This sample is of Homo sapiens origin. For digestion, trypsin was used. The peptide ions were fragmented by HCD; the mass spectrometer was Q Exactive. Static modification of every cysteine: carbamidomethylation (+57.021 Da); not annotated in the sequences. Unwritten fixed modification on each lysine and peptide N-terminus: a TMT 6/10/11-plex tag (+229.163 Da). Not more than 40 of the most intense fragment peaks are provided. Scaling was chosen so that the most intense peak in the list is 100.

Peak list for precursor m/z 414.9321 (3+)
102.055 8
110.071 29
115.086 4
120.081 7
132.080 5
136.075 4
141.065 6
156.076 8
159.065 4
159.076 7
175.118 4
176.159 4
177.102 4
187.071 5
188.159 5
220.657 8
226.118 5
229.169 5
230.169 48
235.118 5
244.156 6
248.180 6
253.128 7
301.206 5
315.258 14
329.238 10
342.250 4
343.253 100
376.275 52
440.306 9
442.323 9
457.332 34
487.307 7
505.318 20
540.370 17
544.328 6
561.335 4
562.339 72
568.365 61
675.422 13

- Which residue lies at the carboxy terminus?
  Residue: lysine (K).

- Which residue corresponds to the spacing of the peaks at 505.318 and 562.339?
  The separation is 57.021, consistent with glycine (G) at residue mass 57.021.

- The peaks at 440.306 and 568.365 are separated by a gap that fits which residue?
  The spacing of 128.059 matches glutamine (Q), whose residue mass is 128.059.

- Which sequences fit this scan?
  LPQLGEK [confident, 99%]

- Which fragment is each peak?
  102.06: imm(E), 159.08: internal GE-28, 187.07: internal GE, 226.12: internal PQ, 230.17: intact tag, 244.16: y2-18^2, 315.26: a1, 343.25: b1, 376.28: y1, 440.31: b2, 487.31: y2-18, 505.32: y2, 540.37: a3, 544.33: y3-18, 562.34: y3, 568.37: b3, 675.42: y4

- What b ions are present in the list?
  b1, b2 and b3.